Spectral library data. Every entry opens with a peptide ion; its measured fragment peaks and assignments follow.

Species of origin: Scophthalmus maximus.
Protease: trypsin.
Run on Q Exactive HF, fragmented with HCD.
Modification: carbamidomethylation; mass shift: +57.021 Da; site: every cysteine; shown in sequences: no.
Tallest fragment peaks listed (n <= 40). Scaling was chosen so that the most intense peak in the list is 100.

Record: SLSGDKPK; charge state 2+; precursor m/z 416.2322
(110.071,6.22%)
(129.102,30.95%) <y1-H2O>
(130.086,7.06%) <y1-NH3>
(136.076,4.33%)
(141.102,5.40%)
(147.113,11.82%) <y1>
(158.092,3.73%)
(169.097,4.23%)
(173.129,100.00%) <a2>
(175.119,12.12%)
(201.123,26.34%) <b2>
(217.083,6.30%)
(226.119,5.13%)
(242.115,5.74%)
(244.166,6.85%) <y2>
(245.077,5.13%)
(316.175,8.51%) <y6++>
(343.683,27.76%)
(350.192,4.47%)
(359.198,7.32%)
(372.256,6.00%) <y3>
(388.183,4.52%) <internal SGDK>
(398.204,7.82%) <internal GDKP>
(407.226,8.52%) <prec-H2O++>
(407.708,10.46%)
(408.187,4.32%)
(408.667,4.25%)
(461.250,4.75%)
(488.245,5.02%)
(518.269,26.60%)
(544.309,9.66%) <y5>
(571.292,3.89%)
(588.350,7.47%)
(589.304,19.72%)
(613.328,4.26%) <y6-H2O>
(631.342,94.79%) <y6>
(677.249,4.20%)
(686.314,9.87%)
(704.323,3.57%)
(811.372,23.01%)
Confidence: 0.99

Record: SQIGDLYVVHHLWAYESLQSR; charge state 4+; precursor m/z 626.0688
(110.072,12.88%) <imm(H)>
(120.081,24.33%)
(127.087,10.02%)
(129.103,10.83%)
(130.065,8.94%)
(136.076,75.29%) <imm(Y)>
(147.113,10.32%)
(159.092,20.10%) <imm(W)>
(181.061,20.34%)
(199.072,10.33%) <b2-NH3>
(216.098,100.00%) <b2>
(252.151,9.14%) <y4++>
(262.153,9.46%) <y2>
(286.140,20.83%) <internal IGD>
(390.209,20.14%) <y3>
(503.298,9.45%) <y4>
(590.324,64.89%) <y5>
(646.334,10.29%)
(646.829,13.96%)
(673.347,8.97%) <b12-NH3++>
(695.345,9.95%) <y11++>
(702.869,17.16%)
(719.371,51.07%) <y6>
(763.069,11.32%)
(763.886,15.65%) <y12++>
(802.405,8.78%)
(810.428,10.16%) <b14++>
(810.924,13.23%) <b14++ isotope>
(813.413,8.91%) <y13++>
(862.489,9.03%)
(862.952,15.82%) <y14++>
(863.472,39.79%)
(863.943,11.22%)
(882.422,30.15%) <y7>
(944.483,26.73%) <y15++>
(953.466,20.23%) <y8>
(1006.524,8.84%)
(1087.059,13.46%) <y18++>
(1087.543,18.13%)
(1139.556,16.67%) <y9>
Confidence: 0.99

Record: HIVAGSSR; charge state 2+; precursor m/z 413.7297
(110.071,62.84%) <imm(H)>
(115.086,7.08%)
(120.081,3.49%)
(127.087,3.37%)
(129.102,25.10%)
(130.086,5.52%)
(136.076,3.59%)
(138.066,5.69%)
(147.113,10.18%)
(155.118,3.31%)
(175.119,8.11%) <y1>
(178.134,5.76%)
(196.145,3.19%)
(214.156,3.21%)
(223.155,64.11%) <a2>
(224.162,4.47%)
(230.150,3.20%)
(251.150,34.40%) <b2>
(293.159,7.78%)
(294.148,10.12%)
(332.207,8.41%) <b3-H2O>
(350.221,3.87%) <b3>
(381.710,4.57%)
(383.697,3.93%)
(396.212,4.61%)
(404.724,9.81%) <prec-H2O++>
(405.222,14.15%)
(405.714,3.85%)
(406.206,5.40%) <y4>
(448.251,7.78%)
(477.241,18.18%) <y5>
(533.275,3.79%)
(544.286,4.35%)
(559.293,3.39%)
(576.310,100.00%) <y6>
(585.310,11.73%)
(627.279,4.51%)
(634.317,6.02%)
(689.393,34.38%) <y7>
(698.309,6.54%)
Confidence: 0.99

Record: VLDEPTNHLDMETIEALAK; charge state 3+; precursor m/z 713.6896
(110.072,19.03%) <imm(H)>
(120.081,27.27%)
(129.103,20.42%) <y1-H2O>
(130.087,7.87%) <y1-NH3>
(136.076,22.81%)
(147.113,19.60%) <y1>
(175.119,8.66%)
(185.165,100.00%) <a2>
(187.146,7.35%) <internal TI-CO>
(201.123,7.74%) <y2-NH3>
(213.160,33.81%) <b2>
(215.140,8.06%) <internal TI>
(218.150,11.58%) <y2>
(225.965,9.70%)
(233.166,7.57%)
(245.078,10.75%) <internal DE>
(251.069,8.64%)
(328.186,8.91%) <b3>
(402.269,8.94%) <y4>
(490.263,7.60%)
(685.851,9.03%) <y12++>
(704.364,7.48%)
(708.013,9.38%) <prec-NH3+++>
(798.871,8.99%)
(807.381,7.89%)
(833.410,7.15%) <y15-NH3++>
(841.926,50.34%) <y15++>
(874.466,8.39%)
(897.456,22.58%) <y16-H2O++>
(906.448,12.70%) <b8>
(939.478,10.03%)
(955.460,13.61%) <y17-NH3++>
(955.949,13.55%)
(956.438,13.16%)
(963.967,50.78%) <y17++>
(964.456,61.28%)
(1020.511,19.85%) <y18++>
(1120.563,12.68%) <y10>
(1233.641,9.66%) <y11>
(1396.601,8.38%)
Confidence: 0.99

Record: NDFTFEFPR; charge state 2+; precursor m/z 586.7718
(110.071,6.00%)
(120.081,75.29%) <imm(F)>
(129.102,8.98%)
(136.076,8.64%)
(147.113,5.68%)
(175.119,15.75%) <y1>
(184.072,17.57%)
(185.056,6.84%)
(185.164,13.23%)
(201.124,6.11%)
(202.082,27.59%) <a2>
(213.159,8.08%)
(221.129,7.19%) <internal FT-CO>
(230.077,58.50%) <b2>
(231.113,4.83%) <internal FT-H2O>
(235.107,6.81%) <internal DF-CO>
(249.124,9.16%) <internal FT>
(255.146,10.74%) <y2-NH3>
(258.145,7.61%)
(263.103,4.51%) <internal DF>
(272.172,17.61%) <y2>
(332.124,4.65%)
(377.145,24.90%) <b3>
(419.240,30.13%) <y3>
(478.193,4.43%) <b4>
(548.283,38.40%) <y4>
(632.352,7.28%)
(633.352,7.53%)
(677.313,5.58%)
(695.351,75.44%) <y5>
(730.429,4.73%)
(796.398,100.00%) <y6>
(840.400,6.49%)
(888.464,9.38%)
(925.455,4.58%) <y7-H2O>
(943.468,68.95%) <y7>
(958.533,6.19%)
(959.539,12.74%)
(1058.481,9.57%)
(1068.477,17.11%)
Confidence: 0.99